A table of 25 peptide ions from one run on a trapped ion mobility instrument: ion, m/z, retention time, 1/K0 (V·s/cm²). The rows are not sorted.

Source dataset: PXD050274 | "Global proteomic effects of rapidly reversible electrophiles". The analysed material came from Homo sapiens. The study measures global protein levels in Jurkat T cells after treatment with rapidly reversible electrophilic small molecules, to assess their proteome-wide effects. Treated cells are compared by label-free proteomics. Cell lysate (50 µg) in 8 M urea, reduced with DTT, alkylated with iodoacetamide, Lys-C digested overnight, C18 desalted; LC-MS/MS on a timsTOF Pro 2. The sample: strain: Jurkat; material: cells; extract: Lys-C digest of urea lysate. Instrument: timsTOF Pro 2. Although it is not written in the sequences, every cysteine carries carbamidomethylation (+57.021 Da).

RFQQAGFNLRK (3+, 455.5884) RT 21.4 min; 1/K0 = 0.749
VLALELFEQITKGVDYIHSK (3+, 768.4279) RT 50.4 min; 1/K0 = 0.999
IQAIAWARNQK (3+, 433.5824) RT 25.3 min; 1/K0 = 0.767
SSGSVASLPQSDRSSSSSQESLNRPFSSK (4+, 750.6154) RT 24.7 min; 1/K0 = 0.941
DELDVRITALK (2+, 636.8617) RT 32.2 min; 1/K0 = 0.929
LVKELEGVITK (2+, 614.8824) RT 29.5 min; 1/K0 = 0.927
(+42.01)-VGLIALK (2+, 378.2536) RT 40.3 min; 1/K0 = 0.714
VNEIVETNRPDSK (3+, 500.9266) RT 18.8 min; 1/K0 = 0.760
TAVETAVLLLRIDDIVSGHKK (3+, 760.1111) RT 43.5 min; 1/K0 = 0.973
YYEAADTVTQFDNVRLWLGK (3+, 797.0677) RT 43.5 min; 1/K0 = 0.967
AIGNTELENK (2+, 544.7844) RT 20.0 min; 1/K0 = 0.863
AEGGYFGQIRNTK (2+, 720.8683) RT 24.0 min; 1/K0 = 0.984
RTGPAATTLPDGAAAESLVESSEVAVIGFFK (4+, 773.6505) RT 53.5 min; 1/K0 = 1.022
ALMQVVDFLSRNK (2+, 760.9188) RT 40.6 min; 1/K0 = 1.045
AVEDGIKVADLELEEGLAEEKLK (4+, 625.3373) RT 40.0 min; 1/K0 = 0.936
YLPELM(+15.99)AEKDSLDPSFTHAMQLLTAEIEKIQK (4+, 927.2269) RT 51.3 min; 1/K0 = 1.092
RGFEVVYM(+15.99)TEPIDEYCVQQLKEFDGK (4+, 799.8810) RT 38.0 min; 1/K0 = 0.956
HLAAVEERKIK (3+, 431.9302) RT 15.1 min; 1/K0 = 0.741
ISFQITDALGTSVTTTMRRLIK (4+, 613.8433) RT 46.5 min; 1/K0 = 0.837
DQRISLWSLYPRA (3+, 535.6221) RT 40.6 min; 1/K0 = 0.780
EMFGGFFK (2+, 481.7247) RT 39.7 min; 1/K0 = 0.771
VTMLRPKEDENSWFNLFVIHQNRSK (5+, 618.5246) RT 37.5 min; 1/K0 = 0.847
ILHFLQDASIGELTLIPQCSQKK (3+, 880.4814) RT 41.7 min; 1/K0 = 1.124
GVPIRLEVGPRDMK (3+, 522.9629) RT 28.2 min; 1/K0 = 0.756
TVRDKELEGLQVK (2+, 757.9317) RT 22.5 min; 1/K0 = 1.018